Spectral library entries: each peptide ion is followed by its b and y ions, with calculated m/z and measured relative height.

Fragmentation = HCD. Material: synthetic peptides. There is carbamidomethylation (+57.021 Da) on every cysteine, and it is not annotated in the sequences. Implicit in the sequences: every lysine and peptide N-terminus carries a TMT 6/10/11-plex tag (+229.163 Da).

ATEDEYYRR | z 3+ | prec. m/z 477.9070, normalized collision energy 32
1. [175.119,20] = y1
2. [247.645,2] = y3^2+
3. [301.207,5] = b1
4. [329.177,33] = y4^2+
5. [331.220,1] = y2
6. [393.698,100] = y5^2+
7. [402.255,10] = b2
8. [451.212,18] = y6^2+
9. [494.283,4] = y3
10. [515.733,1] = y7^2+
11. [531.298,19] = b3
12. [566.257,5] = y8^2+
13. [629.301,14] = b8^2+
14. [646.325,66] = b4
15. [657.347,2] = y4
16. [775.367,21] = b5
17. [786.389,1] = y5
18. [938.430,3] = b6
19. [1101.494,1] = b7

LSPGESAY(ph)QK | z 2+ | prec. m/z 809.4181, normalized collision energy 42
1. [343.254,100] = b1
2. [376.276,61] = y1
3. [430.286,87] = b2
4. [504.334,31] = y2
5. [527.339,2] = b3
6. [584.361,9] = b4
7. [594.779,2] = y8^2+
8. [713.403,17] = b5
9. [747.364,15] = y3
10. [800.435,16] = b6
11. [818.401,11] = y4
12. [871.472,9] = b7
13. [905.433,17] = y5
14. [1091.497,10] = y7
15. [1114.502,3] = b8
16. [1188.550,15] = y8
17. [1275.582,3] = y9

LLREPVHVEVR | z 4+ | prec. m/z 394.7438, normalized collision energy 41
1. [175.119,71] = y1
2. [274.187,100] = y2
3. [306.723,58] = b3^2+
4. [320.182,11] = y5^2+
5. [343.254,39] = b1
6. [369.716,1] = y6^2+
7. [371.245,47] = b4^2+
8. [403.230,57] = y3
9. [419.771,69] = b5^2+
10. [456.338,24] = b2
11. [469.305,22] = b6^2+
12. [502.298,55] = y4
13. [537.835,9] = b7^2+
14. [587.369,2] = b8^2+
15. [612.439,4] = b3
16. [617.357,1] = y10^2+
17. [639.357,14] = y5
18. [738.426,3] = y6
19. [741.482,4] = b4
20. [835.478,2] = y7
21. [838.535,6] = b5
22. [937.603,8] = b6

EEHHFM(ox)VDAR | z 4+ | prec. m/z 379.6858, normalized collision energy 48
1. [175.119,50] = y1
2. [246.156,85] = y2
3. [313.161,2] = b3^2+
4. [359.213,54] = b1
5. [361.183,18] = y3
6. [381.690,4] = b4^2+
7. [488.255,100] = b2
8. [625.314,61] = b3
9. [762.373,1] = b4

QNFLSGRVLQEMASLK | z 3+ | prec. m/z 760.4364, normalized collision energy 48
1. [120.081,32] = F immonium
2. [358.229,71] = b1
3. [376.276,100] = y1
4. [472.272,71] = b2
5. [489.360,26] = y2
6. [516.793,15] = b7^2+
7. [566.327,2] = b8^2+
8. [576.392,35] = y3
9. [619.340,65] = b3
10. [622.869,3] = b9^2+
11. [647.429,25] = y4
12. [686.899,6] = b10^2+
13. [732.424,41] = b4
14. [751.420,11] = b11^2+
15. [774.443,3] = y12^2+
16. [778.469,15] = y5
17. [816.940,5] = b12^2+
18. [819.456,16] = b5
19. [852.459,3] = b13^2+
20. [876.478,9] = b6
21. [895.975,2] = b14^2+
22. [907.512,7] = y6
23. [1035.571,4] = y7
24. [1148.655,2] = y8
25. [1244.731,2] = b9

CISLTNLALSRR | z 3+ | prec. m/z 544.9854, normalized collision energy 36
1. [166.114,2] = y2^2+
2. [175.119,100] = y1
3. [209.630,3] = y3^2+
4. [266.172,10] = y4^2+
5. [301.690,14] = y5^2+
6. [331.220,4] = y2
7. [358.232,20] = y6^2+
8. [390.201,28] = b1
9. [415.254,15] = y7^2+
10. [418.252,20] = y3
11. [465.778,16] = y8^2+
12. [503.285,36] = b2
13. [522.320,5] = y9^2+
14. [531.336,34] = y4
15. [565.836,12] = y10^2+
16. [590.317,86] = b3
17. [602.373,45] = y5
18. [622.378,21] = y11^2+
19. [703.401,77] = b4
20. [715.457,12] = y6
21. [729.919,43] = b11^2+
22. [804.449,45] = b5
23. [829.500,10] = y7
24. [918.492,83] = b6
25. [930.548,9] = y8
26. [1031.576,9] = b7
27. [1102.613,7] = b8
28. [1130.664,3] = y10
29. [1215.697,2] = b9
30. [1243.748,2] = y11
31. [1302.729,3] = b10

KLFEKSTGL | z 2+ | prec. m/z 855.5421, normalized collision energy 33
1. [488.815,5] = b4^2+
2. [587.428,84] = b1
3. [667.444,86] = b5^2+
4. [700.512,30] = b2
5. [710.960,82] = b6^2+
6. [734.461,54] = y5
7. [761.484,100] = b7^2+
8. [789.995,69] = b8^2+
9. [847.581,24] = b3
10. [863.504,23] = y6
11. [976.623,42] = b4
12. [1010.572,29] = y7
13. [1123.656,42] = y8

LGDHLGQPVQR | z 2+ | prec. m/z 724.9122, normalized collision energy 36
1. [175.119,33] = y1
2. [303.178,4] = y2
3. [343.254,12] = b1
4. [400.276,5] = b2
5. [411.737,7] = b6^2+
6. [475.766,22] = b7^2+
7. [499.299,19] = y4
8. [515.303,74] = b3
9. [652.362,25] = b4
10. [684.379,23] = y6
11. [765.446,11] = b5
12. [797.463,17] = y7
13. [822.467,12] = b6
14. [934.522,100] = y8
15. [950.526,29] = b7
16. [1106.570,31] = y10
17. [1146.647,6] = b9
18. [1274.705,21] = b10

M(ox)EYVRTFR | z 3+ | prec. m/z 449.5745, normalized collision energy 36
1. [175.119,100] = y1
2. [212.121,2] = y3^2+
3. [290.172,9] = y4^2+
4. [322.187,32] = y2
5. [339.706,13] = y5^2+
6. [377.206,12] = b1
7. [421.238,86] = y6^2+
8. [423.235,86] = y3
9. [462.744,3] = b5^2+
10. [485.759,60] = y7^2+
11. [506.248,36] = b2
12. [513.268,26] = b6^2+
13. [586.802,3] = b7^2+
14. [669.312,11] = b3
15. [678.405,3] = y5
16. [768.380,2] = b4
17. [841.468,2] = y6
18. [924.481,3] = b5
19. [970.510,5] = y7

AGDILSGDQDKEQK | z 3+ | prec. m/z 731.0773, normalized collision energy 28
1. [301.207,12] = b1
2. [358.229,3] = b2
3. [376.276,13] = y1
4. [473.256,64] = b3
5. [495.821,100] = y4^2+
6. [504.334,15] = y2
7. [553.335,6] = y5^2+
8. [586.340,12] = b4
9. [617.364,79] = y6^2+
10. [633.377,7] = y3
11. [674.877,4] = y7^2+
12. [699.424,13] = b5
13. [703.388,7] = y8^2+
14. [746.904,15] = y9^2+
15. [779.927,10] = b11^2+
16. [786.456,4] = b6
17. [803.446,13] = y10^2+
18. [844.449,13] = b12^2+
19. [859.988,33] = y11^2+
20. [908.478,5] = b13^2+
21. [917.502,8] = y12^2+
22. [946.012,8] = y13^2+
23. [958.504,27] = b8
24. [1201.590,14] = b10

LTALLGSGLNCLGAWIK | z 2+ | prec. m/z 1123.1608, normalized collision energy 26
1. [343.254,33] = b1
2. [376.276,84] = y1
3. [444.302,22] = b2
4. [489.360,38] = y2
5. [515.339,42] = b3
6. [628.423,82] = b4
7. [675.439,42] = y3
8. [741.507,100] = b5
9. [746.476,14] = y4
10. [752.911,1] = y12^2+
11. [798.529,32] = b6
12. [803.498,39] = y5
13. [809.453,3] = y13^2+
14. [865.995,2] = y14^2+
15. [885.561,29] = b7
16. [916.582,14] = y6
17. [942.582,14] = b8
18. [1055.666,25] = b9
19. [1076.612,16] = y7
20. [1169.709,13] = b10
21. [1190.655,25] = y8
22. [1303.739,7] = y9
23. [1329.740,9] = b11
24. [1360.761,23] = y10
25. [1442.824,13] = b12
26. [1447.793,17] = y11
27. [1499.845,8] = b13
28. [1504.814,59] = y12
29. [1570.882,17] = b14
30. [1617.898,25] = y13
31. [1730.982,10] = y14
32. [1756.962,11] = b15
33. [1802.020,7] = y15
34. [1870.046,15] = b16
35. [1903.067,9] = y16

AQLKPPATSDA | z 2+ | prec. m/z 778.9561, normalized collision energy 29
1. [205.082,1] = y2
2. [301.207,14] = b1
3. [393.162,1] = y4
4. [429.266,15] = b2
5. [498.834,7] = b5^2+
6. [542.350,14] = b3
7. [561.251,5] = y6
8. [582.879,39] = b7^2+
9. [633.403,31] = b8^2+
10. [658.304,81] = y7
11. [676.919,17] = b9^2+
12. [734.432,100] = b10^2+
13. [899.608,50] = b4
14. [1015.562,9] = y8
15. [1128.646,3] = y9
16. [1164.750,1] = b7
17. [1256.705,5] = y10